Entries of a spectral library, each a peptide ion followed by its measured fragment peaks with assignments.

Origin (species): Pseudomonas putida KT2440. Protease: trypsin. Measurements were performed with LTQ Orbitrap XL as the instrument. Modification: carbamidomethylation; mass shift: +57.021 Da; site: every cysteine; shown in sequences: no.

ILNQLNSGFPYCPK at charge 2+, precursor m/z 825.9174
120.080; 0.14 (immonium F)
129.102; 0.69 (y1-H2O)
147.113; 0.07 (y1)
169.134; 0.13
173.128; 0.16
175.118; 0.15
199.181; 0.27 (a2)
201.123; 0.21
202.081; 0.06 (NS internal)
210.025; 0.38
227.175; 0.27 (b2)
243.108; 0.41 (NQ internal)
244.166; 0.35 (y2)
356.190; 0.15 (LNQ internal)
404.198; 0.13 (y3)
421.152; 0.06 (PYC internal)
469.278; 0.14 (b4)
628.338; 0.16
664.309; 1.00 (y5)
665.303; 0.13
868.396; 0.15 (y7)
874.472; 0.14
949.478; 0.36
955.420; 0.26 (y8)
975.525; 0.24
1069.475; 0.90 (y9)
1182.558; 0.30 (y10)
Confidence: 99%

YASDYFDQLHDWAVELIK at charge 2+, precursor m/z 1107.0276
175.118; 0.27
203.084; 0.26
207.112; 0.26 (a2)
235.106; 0.45 (b2)
260.105; 0.99
260.196; 0.54 (y2)
373.281; 0.42 (y3)
437.164; 0.41 (b4)
502.322; 0.52 (y4)
858.510; 0.25 (y7)
973.533; 0.37 (y8)
990.492; 0.23
1029.512; 0.12
1098.042; 0.26
1098.523; 0.26 (parent-NH3²⁺)
1110.592; 1.00 (y9)
1111.581; 0.43
1223.675; 0.13 (y10)
1351.705; 0.24
1355.540; 0.11 (b11)
1466.746; 0.42 (y12)
1467.773; 0.26
1563.300; 0.23
1613.826; 0.36 (y13)
1840.788; 0.23 (b15)
Confidence: 99%